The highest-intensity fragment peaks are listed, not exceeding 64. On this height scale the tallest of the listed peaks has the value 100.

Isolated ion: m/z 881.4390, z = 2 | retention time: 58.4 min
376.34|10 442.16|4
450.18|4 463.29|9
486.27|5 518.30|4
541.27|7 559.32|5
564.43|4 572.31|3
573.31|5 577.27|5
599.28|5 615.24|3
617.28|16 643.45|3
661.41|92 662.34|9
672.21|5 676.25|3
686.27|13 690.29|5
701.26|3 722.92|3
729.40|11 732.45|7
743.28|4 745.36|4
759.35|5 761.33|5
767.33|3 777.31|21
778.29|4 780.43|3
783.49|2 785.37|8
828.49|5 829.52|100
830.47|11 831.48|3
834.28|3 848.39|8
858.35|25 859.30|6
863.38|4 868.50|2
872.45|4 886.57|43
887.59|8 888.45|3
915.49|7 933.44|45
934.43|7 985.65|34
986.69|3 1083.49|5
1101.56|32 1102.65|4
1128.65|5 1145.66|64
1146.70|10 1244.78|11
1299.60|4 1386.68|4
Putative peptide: MADEAVC[+57.0215]VGPAPTSK[+229.1629]
Reliability: 0.99
Could also be: none
Chemical formula: C71[13C]4H125N18[15N]O25S2; Calculated monoisotopic mass: 1760.8640 Da; Measured neutral mass: 1760.863 Da; Order not shown by the fragments: M1-A2, E4-A5
Marked peaks: y1 376.34, y2 463.29, b5 518.30, y3 564.43, y9²⁺ 573.31, b6-H2O 599.28, b6 617.28, y4-H2O 643.45, y4 661.41, y4 13C 662.34, y12²⁺ 722.92, y5 732.45, b7-H2O 759.35, b7 777.31, b7 13C 778.29, y13²⁺ 780.43, y6 829.52, y6 13C 830.47, a8 848.39, b8-H2O 858.35, b8-H2O 13C 859.30, y7-H2O 868.50, parent-H2O²⁺ 872.45, y7 886.57, y7 13C 887.59, b9-H2O 915.49, b9 933.44, b9 13C 934.43, y8 985.65, y8 13C 986.69, b11-H2O 1083.49, b11 1101.56, b11 13C 1102.65, y9-NH3 1128.65, y9 1145.66, y9 13C 1146.70, y10 1244.78, b13 1299.60, b14 1386.68

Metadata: The sample was taken from Homo sapiens. Live SH-SY5Y cells treated with probe (5 µM) ± competitor (25 µM) 30 min; lysis, CuAAC click to biotin-azide, MeOH/CHCl3 precipitation, reduction/alkylation, streptavidin enrichment, on-bead trypsin digestion, TMT labelling, fractionation; Orbitrap Fusion Lumos. The sample: strain: SH-SY5Y; material: cell lysate; extract: streptavidin enrichment of probe-labelled proteins. Enzyme: trypsin. Spectra were recorded on Orbitrap Fusion Lumos using CID fragmentation. Expect fragment mass errors of up to 0.5 m/z.